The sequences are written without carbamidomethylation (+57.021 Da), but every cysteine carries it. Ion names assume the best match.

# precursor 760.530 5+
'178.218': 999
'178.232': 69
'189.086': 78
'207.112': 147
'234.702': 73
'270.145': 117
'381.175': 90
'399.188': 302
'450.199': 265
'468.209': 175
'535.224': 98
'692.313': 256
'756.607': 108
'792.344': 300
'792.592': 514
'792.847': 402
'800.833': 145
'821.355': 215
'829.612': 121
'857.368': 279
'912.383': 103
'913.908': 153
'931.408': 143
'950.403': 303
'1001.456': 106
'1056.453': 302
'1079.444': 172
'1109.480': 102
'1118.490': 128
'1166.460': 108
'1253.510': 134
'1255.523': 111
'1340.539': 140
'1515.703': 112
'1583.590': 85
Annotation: 270.145 a3 | 381.175 b4-H2O | 399.188 b4 | 468.209 b5-H2O | 692.313 y4 | 821.355 y5 | 950.403 y6 | 1079.444 y7 | 1166.460 y8 | 1253.510 y9 | 1340.539 y10
Possible peptides:
1) [-17.0265]-QSVTSFPDADAFHHQVHDDDLLSSSEEECK[+114.0429]DR (confidence 90%)
Modified residues: cyclisation to pyroglutamate on the N-terminus and a diglycine remnant of ubiquitin on K30
Elemental formula: C158H232N46O62S
Intensity explained: 29%
Bonds covered: 8 of 31
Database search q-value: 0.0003
Protein: Emerin (EMD, P50402)
Taxon: Homo sapiens
Precursor neutral mass: 3797.614 Da

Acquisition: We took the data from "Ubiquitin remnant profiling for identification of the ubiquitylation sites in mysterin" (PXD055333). Species sampled: Homo sapiens. The digest was prepared with trypsin. Acquisition: HCD on Orbitrap Fusion Lumos.